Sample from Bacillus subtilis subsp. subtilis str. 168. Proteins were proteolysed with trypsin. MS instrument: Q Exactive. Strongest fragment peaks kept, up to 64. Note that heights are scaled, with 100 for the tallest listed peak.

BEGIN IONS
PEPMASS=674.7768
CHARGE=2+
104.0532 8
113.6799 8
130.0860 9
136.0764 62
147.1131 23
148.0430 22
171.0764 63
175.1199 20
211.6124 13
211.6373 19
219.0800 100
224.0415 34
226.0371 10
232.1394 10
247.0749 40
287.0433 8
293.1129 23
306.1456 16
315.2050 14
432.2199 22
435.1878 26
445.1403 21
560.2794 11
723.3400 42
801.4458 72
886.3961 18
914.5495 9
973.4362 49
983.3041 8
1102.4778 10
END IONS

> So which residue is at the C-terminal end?
The residue is arginine (R).

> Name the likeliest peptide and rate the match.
{"DMESYYQEAGR": 0.99}

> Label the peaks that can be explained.
y1 +R 175.1199, y2 +G 232.1394, y4 +EA 432.2199, y5 +Q 560.2794, y6 +Y 723.3400, y7 +Y 886.3961, y8 +S 973.4362, y9 +E 1102.4778, b2 +DM 247.0749, y7-NH3++ 435.1878, b4-H2O 445.1403, a2 219.0800, imm M 104.0532, imm Y 136.0764